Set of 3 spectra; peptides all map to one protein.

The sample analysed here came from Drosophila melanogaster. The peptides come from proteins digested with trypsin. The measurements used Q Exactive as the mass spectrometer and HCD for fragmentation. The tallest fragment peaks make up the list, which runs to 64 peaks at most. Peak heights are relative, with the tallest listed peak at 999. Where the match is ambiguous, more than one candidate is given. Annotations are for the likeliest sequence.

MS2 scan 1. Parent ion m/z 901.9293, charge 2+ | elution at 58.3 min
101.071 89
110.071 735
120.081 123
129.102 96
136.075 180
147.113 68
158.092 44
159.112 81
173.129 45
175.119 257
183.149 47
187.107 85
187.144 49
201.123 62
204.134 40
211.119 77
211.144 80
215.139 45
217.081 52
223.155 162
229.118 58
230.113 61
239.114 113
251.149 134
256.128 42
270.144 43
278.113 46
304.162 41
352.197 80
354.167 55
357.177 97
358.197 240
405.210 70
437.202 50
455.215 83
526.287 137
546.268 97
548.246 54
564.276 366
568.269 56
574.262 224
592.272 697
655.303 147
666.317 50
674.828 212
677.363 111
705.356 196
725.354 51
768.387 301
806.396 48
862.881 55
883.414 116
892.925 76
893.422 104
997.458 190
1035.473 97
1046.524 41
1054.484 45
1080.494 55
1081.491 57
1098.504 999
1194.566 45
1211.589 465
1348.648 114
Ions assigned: 101.071 immonium Q, 110.071 immonium H, 136.075 immonium Y, 158.092 y1-NH3, 173.129 IS-CO internal, 175.119 y1, 187.144 LT-CO internal, 201.123 IS internal, 211.119 TH-CO internal, 215.139 LT internal, 223.155 HI-CO internal, 229.118 DI internal, 239.114 TH internal, 251.149 HI internal, 304.162 y2, 352.197 LTH internal, 354.167 b3, 405.210 y3, 437.202 b4-H2O, 455.215 b4, 564.276 a5, 568.269 y4, 574.262 b5-H2O, 592.272 b5, 655.303 y5, 666.317 y11-NH3^2, 674.828 y11^2, 677.363 a6, 705.356 b6, 725.354 y12^2, 768.387 y6, 806.396 b7, 883.414 y7, 892.925 precursor-H2O^2, 893.422 precursor-NH3^2, 997.458 y8, 1035.473 b9, 1080.494 y9-H2O, 1081.491 y9-H2O 13C, 1098.504 y9, 1194.566 y10-NH3, 1211.589 y10, 1348.648 y11
Possible peptides:
1. (-17.03)-QELTHITNDISYTER (confidence 99%)

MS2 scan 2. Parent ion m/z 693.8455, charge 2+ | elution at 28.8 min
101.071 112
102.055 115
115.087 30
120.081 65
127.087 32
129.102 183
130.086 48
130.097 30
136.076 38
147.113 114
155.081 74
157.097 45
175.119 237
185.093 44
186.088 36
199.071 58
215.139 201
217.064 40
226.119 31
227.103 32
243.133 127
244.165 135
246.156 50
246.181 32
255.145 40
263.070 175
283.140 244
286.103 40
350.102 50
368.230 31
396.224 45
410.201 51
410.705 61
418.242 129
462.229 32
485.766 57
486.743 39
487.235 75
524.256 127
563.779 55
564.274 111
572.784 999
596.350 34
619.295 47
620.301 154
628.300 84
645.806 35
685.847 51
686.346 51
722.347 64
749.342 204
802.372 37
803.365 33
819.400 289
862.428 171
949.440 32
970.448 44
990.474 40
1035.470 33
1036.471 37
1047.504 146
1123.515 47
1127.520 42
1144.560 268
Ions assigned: 101.071 immonium Q, 102.055 immonium E, 127.087 PG-CO internal, 155.081 PG internal, 175.119 y1, 186.088 GQ internal, 215.139 a2, 227.103 EP internal, 243.133 b2, 283.140 PGQ internal, 396.224 PGQL internal, 418.242 y3, 486.743 y8-H2O^2, 487.235 y8-NH3^2, 524.256 y9^2, 563.779 y10-H2O^2, 564.274 y10-NH3^2, 572.784 y10^2, 620.301 y5, 628.300 y11-H2O^2, 749.342 y6, 862.428 y7, 1047.504 y9, 1144.560 y10
Possible peptides:
1. IEPGQLESDKDR (confidence 99%)

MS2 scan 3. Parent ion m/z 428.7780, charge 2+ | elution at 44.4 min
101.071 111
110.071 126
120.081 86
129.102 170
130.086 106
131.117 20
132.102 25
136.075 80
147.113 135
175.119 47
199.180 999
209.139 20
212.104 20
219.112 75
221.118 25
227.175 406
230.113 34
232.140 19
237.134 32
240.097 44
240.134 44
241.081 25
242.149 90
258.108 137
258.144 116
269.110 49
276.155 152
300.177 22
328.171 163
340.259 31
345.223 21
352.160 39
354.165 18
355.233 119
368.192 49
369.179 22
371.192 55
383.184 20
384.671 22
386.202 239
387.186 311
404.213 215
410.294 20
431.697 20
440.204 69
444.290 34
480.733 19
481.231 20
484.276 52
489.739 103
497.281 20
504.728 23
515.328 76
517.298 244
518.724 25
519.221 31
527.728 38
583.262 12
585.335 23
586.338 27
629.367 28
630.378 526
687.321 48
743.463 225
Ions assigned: 101.071 immonium Q, 129.102 y1-H2O, 130.086 y1-NH3, 147.113 y1, 199.180 a2, 227.175 b2, 230.113 QE-CO internal, 240.097 QE-H2O internal, 242.149 IQ internal, 258.108 QE internal, 258.144 y2-H2O, 276.155 y2, 340.259 b3, 355.233 LIQ internal, 371.192 IQE internal, 386.202 y3-H2O, 387.186 y3-NH3, 404.213 y3, 484.276 LIQE internal, 517.298 y4, 630.378 y5, 743.463 y6
Possible peptides:
1. ILLIQEK (confidence 99%)

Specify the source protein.
Protein kibra (kibra, Q9VFG8).

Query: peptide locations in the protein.
QELTHITNDISYTER (219-233), IEPGQLESDKDR (365-376), ILLIQEK (377-383).

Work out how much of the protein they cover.
Of the 1288 residues in the protein, the peptides cover 34, or 3%.